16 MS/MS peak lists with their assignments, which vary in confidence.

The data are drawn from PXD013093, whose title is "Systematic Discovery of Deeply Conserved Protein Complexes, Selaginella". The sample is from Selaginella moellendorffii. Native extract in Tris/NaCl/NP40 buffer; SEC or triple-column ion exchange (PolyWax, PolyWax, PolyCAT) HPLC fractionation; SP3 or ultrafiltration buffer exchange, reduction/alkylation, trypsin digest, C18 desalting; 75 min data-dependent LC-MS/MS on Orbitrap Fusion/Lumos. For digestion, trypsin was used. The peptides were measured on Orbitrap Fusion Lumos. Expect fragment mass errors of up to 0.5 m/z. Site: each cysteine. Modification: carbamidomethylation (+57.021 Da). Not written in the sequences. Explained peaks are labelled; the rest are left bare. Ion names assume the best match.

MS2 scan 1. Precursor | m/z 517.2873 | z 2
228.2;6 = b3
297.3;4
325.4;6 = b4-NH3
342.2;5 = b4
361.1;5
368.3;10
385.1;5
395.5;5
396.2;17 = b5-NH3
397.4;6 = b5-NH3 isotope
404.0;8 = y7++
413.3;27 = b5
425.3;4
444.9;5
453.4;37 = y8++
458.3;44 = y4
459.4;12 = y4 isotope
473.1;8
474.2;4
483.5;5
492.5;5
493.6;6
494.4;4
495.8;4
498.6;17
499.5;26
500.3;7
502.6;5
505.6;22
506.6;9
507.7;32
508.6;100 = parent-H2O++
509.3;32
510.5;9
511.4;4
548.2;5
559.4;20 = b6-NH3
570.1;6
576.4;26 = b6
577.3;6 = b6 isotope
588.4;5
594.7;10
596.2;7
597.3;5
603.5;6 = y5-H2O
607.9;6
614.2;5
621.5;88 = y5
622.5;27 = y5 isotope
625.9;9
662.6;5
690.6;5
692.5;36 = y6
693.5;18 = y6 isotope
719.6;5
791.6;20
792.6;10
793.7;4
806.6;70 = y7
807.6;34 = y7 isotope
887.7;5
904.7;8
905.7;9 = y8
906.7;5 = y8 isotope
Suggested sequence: AGVNAYPTLK
Posterior probability: 99%
Calculated monoisotopic mass: 1032.5604 Da
Share of listed intensity explained: 63%
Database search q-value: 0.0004
Protein: Thioredoxin domain-containing protein (SELMODRAFT_175060, D8RRA3)

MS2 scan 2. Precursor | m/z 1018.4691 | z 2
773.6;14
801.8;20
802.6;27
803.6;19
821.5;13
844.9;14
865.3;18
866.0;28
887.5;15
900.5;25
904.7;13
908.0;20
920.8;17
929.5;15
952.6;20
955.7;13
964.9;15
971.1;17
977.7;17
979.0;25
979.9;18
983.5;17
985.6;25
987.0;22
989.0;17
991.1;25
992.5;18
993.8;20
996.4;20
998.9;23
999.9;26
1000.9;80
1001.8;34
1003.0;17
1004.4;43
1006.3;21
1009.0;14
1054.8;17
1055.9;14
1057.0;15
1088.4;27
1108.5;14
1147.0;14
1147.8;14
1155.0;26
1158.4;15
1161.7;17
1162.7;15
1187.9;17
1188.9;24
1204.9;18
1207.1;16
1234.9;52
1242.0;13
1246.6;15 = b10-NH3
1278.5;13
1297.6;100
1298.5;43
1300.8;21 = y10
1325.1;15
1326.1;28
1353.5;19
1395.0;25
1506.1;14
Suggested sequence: DDDENFLWEVEIVQER
Posterior probability: 90%
Calculated monoisotopic mass: 2034.9171 Da
Share of listed intensity explained: 2%
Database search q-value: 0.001
Protein: DUF569 domain-containing protein (SELMODRAFT_448181, D8T5D9)

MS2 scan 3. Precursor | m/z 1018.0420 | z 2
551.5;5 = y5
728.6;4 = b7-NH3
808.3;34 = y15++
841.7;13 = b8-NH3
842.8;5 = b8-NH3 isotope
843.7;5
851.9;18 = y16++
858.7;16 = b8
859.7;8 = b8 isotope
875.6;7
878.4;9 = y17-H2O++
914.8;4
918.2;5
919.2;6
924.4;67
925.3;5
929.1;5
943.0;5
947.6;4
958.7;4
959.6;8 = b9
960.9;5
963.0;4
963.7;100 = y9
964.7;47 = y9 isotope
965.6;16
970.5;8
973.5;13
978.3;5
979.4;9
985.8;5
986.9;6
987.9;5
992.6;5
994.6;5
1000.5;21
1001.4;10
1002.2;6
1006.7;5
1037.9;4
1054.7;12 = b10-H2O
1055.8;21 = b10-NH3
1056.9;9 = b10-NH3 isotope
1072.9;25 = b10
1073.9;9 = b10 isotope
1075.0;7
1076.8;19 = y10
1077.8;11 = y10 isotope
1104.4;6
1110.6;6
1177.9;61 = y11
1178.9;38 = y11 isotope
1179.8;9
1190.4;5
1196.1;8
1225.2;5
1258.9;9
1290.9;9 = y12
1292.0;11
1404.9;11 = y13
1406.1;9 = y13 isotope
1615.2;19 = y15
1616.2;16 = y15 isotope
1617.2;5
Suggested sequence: VYASPLNITLPESVEAFGK
Posterior probability: 90%
Calculated monoisotopic mass: 2034.0674 Da
Share of listed intensity explained: 63%
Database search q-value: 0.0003
Protein: Uncharacterized protein (SELMODRAFT_143767, D8R5K8)

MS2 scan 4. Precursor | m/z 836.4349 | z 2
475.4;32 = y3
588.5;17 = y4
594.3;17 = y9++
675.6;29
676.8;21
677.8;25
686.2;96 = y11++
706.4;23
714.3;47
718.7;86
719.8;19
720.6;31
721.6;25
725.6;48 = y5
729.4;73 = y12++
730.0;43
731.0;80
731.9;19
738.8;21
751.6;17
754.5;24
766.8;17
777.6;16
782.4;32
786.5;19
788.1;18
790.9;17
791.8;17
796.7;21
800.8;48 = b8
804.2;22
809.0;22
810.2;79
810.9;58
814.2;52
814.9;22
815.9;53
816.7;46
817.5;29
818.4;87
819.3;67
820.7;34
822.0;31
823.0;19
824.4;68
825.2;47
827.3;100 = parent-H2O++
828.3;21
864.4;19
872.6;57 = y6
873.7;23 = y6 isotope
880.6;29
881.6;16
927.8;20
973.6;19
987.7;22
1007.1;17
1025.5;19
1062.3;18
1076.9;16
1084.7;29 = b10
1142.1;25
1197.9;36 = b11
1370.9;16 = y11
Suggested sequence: LTSPSSNIFHIWNR
Posterior probability: 99%
Calculated monoisotopic mass: 1670.8529 Da
Share of listed intensity explained: 26%
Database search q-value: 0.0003

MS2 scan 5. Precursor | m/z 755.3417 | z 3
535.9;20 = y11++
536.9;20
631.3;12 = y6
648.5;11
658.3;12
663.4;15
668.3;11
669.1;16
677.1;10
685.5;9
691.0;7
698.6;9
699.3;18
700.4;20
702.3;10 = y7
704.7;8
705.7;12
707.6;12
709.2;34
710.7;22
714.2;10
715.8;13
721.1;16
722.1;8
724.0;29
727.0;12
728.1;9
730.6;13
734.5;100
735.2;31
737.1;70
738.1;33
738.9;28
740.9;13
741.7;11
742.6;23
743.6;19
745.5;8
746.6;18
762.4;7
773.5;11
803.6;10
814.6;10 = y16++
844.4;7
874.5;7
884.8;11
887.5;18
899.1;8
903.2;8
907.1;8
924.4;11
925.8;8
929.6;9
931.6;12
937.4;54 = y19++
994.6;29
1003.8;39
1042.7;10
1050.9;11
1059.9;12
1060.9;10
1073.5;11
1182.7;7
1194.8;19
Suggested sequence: M[+15.9949]DETSGSKVQDSSGHAANGELK
Posterior probability: 90%
Calculated monoisotopic mass: 2263.0023 Da
Share of listed intensity explained: 10%
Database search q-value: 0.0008

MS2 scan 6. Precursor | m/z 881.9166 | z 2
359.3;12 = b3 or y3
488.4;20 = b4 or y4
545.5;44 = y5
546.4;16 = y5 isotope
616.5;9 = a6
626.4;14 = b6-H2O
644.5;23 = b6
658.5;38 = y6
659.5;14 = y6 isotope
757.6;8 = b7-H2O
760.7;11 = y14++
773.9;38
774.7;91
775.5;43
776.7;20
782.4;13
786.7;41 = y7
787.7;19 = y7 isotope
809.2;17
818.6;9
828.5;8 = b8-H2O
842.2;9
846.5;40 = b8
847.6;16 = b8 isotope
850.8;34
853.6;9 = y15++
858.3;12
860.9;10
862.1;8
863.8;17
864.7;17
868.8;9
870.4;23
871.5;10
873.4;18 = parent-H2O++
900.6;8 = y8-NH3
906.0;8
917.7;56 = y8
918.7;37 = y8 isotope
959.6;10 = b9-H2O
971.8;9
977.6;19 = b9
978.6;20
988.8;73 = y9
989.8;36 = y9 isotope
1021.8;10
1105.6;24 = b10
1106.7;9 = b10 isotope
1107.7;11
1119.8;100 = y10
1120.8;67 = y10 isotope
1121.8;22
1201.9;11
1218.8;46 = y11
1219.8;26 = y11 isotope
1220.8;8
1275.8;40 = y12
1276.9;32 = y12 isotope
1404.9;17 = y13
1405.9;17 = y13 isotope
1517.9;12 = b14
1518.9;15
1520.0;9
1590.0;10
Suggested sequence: GWDEGVMAMQLGEIAR
Posterior probability: 99%
Calculated monoisotopic mass: 1761.8178 Da
Share of listed intensity explained: 66%
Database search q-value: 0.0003

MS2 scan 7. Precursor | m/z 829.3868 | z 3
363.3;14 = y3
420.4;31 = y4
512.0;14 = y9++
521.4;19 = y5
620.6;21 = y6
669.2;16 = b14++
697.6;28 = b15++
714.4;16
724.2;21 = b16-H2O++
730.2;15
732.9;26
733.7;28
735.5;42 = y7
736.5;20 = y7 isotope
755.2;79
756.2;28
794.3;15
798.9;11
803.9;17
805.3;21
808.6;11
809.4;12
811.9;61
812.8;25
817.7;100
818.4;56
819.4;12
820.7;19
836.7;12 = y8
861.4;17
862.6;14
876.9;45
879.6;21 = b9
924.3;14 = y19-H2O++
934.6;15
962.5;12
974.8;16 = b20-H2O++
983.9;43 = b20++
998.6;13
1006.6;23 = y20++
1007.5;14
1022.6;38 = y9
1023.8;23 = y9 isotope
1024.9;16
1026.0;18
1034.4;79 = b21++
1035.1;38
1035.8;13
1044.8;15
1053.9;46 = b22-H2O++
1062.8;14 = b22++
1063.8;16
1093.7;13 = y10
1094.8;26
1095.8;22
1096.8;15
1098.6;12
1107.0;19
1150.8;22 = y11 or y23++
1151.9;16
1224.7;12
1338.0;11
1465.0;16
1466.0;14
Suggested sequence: EGSNSFGSISEAGLGAWTDVTGSTR
Posterior probability: 99%
Calculated monoisotopic mass: 2485.1357 Da
Share of listed intensity explained: 38%
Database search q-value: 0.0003
Protein: DUF5077 domain-containing protein (SELMODRAFT_441509, D8RK59)

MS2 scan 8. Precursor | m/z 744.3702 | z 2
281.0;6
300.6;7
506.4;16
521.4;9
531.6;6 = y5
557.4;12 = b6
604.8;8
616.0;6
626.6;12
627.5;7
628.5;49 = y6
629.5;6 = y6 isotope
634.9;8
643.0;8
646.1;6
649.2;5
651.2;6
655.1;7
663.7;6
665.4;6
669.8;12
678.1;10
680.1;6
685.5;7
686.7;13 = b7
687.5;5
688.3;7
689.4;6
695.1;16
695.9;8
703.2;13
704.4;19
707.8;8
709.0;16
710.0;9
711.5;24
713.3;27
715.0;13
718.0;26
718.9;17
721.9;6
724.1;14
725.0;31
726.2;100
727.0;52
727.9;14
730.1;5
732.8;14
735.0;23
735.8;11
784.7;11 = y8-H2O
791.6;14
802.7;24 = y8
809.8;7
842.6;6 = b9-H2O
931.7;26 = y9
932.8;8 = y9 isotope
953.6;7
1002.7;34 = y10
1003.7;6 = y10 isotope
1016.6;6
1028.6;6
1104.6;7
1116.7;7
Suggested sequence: SPSTIAESSPPATSR
Posterior probability: 90%
Calculated monoisotopic mass: 1486.7264 Da
Share of listed intensity explained: 22%
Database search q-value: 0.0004
Protein: Fe-S metabolism associated domain-containing protein (SELMODRAFT_439428, D8R4C8)

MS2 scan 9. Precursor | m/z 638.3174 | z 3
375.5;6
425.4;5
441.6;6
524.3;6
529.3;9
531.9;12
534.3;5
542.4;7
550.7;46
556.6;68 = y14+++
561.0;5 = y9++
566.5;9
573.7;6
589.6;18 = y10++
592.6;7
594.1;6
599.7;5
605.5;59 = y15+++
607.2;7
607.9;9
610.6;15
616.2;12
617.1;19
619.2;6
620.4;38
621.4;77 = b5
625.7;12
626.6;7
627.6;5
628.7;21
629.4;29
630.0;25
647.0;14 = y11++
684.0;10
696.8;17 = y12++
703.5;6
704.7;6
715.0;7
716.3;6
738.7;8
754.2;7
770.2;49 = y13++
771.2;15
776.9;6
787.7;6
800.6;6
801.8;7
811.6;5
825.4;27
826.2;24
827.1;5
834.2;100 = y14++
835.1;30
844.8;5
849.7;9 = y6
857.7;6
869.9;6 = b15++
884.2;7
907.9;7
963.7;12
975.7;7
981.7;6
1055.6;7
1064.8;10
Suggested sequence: VFQM[+15.9949]VDGSLAFYNIHR
Posterior probability: 99%
Calculated monoisotopic mass: 1911.9302 Da
Share of listed intensity explained: 42%
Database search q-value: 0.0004
Protein: Agglutinin domain-containing protein (SELMODRAFT_447143, D8SX47)

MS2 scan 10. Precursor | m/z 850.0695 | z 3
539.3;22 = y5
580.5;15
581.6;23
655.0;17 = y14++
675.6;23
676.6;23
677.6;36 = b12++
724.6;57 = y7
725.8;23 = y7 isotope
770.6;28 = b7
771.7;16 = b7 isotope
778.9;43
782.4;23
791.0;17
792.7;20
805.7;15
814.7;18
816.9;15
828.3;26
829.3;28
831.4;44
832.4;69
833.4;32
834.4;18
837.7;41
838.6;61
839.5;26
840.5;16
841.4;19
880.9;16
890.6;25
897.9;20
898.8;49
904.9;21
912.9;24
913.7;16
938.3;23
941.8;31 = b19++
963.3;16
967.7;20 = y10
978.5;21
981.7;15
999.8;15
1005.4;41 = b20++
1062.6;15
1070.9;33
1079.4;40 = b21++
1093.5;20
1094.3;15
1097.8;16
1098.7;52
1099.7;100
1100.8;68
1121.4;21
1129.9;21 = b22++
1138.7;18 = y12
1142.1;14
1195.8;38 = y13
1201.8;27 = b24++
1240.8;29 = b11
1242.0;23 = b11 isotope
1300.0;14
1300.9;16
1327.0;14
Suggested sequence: SVHVSFLPDEEIGGNDGAGQFTGSK
Posterior probability: 99%
Calculated monoisotopic mass: 2547.1878 Da
Share of listed intensity explained: 28%
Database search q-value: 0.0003

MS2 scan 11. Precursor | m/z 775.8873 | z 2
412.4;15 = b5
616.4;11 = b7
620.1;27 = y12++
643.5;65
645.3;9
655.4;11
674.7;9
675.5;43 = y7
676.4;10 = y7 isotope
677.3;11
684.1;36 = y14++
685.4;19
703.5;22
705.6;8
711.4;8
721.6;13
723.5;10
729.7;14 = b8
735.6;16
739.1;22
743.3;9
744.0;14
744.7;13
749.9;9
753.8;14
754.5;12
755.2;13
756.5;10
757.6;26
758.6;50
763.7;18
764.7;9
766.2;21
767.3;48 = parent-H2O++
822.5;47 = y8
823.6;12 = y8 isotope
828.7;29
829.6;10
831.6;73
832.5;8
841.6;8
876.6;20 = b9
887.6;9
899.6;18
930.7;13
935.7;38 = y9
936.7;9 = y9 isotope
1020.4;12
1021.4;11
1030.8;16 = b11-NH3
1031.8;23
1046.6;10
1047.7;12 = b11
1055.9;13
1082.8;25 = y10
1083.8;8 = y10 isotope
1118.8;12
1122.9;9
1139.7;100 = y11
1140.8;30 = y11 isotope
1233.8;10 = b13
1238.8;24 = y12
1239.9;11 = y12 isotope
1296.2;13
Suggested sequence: AIGAVGFIM[+15.9949]GNDANGK
Posterior probability: 99%
Calculated monoisotopic mass: 1549.7559 Da
Share of listed intensity explained: 44%
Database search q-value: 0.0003
Protein: Uncharacterized protein AIR3L5b-1 (AIR3L5b-1, D8SEY3)

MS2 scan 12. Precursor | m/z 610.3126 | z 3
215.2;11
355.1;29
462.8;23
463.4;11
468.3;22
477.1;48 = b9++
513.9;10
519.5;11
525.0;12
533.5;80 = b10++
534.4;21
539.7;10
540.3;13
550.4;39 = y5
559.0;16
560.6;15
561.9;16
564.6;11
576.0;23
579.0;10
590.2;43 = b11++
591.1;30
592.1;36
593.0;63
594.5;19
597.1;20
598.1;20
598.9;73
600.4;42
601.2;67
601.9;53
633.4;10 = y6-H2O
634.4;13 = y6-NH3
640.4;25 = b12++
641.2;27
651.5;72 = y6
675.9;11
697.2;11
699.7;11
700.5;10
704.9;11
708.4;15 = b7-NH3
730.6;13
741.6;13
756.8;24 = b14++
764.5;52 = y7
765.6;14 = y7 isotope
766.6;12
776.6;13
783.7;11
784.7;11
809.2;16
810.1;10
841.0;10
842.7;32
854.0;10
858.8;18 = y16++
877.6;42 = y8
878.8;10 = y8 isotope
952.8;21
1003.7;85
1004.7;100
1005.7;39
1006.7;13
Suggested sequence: ISGSHENQVLITMTGNK
Posterior probability: 90%
Calculated monoisotopic mass: 1827.9149 Da
Share of listed intensity explained: 30%
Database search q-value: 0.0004

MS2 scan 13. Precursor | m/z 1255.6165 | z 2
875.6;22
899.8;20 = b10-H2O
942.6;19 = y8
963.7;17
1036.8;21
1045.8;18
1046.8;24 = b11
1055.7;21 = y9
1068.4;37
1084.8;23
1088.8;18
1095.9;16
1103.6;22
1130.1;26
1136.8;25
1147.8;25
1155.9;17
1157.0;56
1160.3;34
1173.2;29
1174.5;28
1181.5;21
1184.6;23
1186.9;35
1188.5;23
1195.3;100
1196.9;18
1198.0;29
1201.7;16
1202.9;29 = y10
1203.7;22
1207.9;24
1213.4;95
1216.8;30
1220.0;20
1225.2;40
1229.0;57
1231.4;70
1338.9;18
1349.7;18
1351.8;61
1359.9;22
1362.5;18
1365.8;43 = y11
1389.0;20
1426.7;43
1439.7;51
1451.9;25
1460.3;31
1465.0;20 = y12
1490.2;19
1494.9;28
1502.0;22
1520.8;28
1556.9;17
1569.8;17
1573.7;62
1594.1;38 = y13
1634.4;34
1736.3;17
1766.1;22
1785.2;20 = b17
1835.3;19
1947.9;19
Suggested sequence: AILGGVYTAAEVYM[+15.9949]LTDYSPGFR
Posterior probability: 90%
Calculated monoisotopic mass: 2509.2199 Da
Share of listed intensity explained: 12%
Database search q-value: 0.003

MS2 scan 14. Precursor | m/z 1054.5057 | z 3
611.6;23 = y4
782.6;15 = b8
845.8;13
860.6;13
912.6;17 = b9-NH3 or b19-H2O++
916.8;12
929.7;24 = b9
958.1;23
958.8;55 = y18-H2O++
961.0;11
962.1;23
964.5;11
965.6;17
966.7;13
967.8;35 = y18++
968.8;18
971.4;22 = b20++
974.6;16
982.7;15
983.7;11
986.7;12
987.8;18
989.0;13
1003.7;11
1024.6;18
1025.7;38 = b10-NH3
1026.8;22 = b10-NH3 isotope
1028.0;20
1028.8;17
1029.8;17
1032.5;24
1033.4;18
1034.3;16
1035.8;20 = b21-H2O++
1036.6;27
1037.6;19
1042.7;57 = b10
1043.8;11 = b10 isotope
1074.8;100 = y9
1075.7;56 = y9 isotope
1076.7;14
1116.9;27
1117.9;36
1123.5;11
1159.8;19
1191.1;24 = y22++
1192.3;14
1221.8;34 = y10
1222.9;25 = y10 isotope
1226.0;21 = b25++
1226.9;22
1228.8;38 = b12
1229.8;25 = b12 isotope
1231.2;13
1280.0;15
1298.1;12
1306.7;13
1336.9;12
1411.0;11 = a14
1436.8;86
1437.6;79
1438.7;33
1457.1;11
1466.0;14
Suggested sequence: EGPENIAAFIGEPLM[+15.9949]AAGGVM[+15.9949]PPPATYWDK
Posterior probability: 90%
Calculated monoisotopic mass: 3160.4886 Da
Share of listed intensity explained: 44%
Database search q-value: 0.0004

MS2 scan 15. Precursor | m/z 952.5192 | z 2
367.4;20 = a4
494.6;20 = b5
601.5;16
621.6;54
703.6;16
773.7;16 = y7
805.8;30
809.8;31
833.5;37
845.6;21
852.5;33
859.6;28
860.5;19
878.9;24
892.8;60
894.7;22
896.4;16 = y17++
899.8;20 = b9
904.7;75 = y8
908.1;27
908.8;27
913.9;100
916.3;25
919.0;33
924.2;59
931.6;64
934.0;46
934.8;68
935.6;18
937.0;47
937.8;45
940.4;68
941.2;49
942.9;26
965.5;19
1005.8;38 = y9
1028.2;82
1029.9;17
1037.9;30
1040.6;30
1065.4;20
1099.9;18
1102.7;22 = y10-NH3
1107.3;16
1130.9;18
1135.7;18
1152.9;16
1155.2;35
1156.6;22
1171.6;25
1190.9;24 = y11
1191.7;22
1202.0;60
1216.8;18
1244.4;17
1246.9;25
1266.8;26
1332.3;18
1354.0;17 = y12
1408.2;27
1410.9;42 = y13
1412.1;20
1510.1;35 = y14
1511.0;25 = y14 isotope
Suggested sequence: LPAIVGYANTMELALTAR
Posterior probability: 90%
Calculated monoisotopic mass: 1903.0237 Da
Share of listed intensity explained: 18%
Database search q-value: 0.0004

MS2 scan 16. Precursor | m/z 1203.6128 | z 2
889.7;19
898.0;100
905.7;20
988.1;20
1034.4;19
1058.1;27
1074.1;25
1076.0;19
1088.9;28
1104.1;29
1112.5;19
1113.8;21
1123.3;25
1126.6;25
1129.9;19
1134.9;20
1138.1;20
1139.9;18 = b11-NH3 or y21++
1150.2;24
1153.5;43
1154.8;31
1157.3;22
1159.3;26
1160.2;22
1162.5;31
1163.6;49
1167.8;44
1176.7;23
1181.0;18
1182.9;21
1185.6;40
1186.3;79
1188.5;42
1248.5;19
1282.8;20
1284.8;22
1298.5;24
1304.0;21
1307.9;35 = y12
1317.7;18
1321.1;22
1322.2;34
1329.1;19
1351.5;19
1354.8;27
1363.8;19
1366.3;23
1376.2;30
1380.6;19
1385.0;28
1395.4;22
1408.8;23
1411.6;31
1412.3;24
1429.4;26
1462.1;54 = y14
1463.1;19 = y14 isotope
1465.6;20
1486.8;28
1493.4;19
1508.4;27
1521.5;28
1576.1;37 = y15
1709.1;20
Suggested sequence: QIQSLNFNPGGVTSMLQVVDMK
Posterior probability: 60%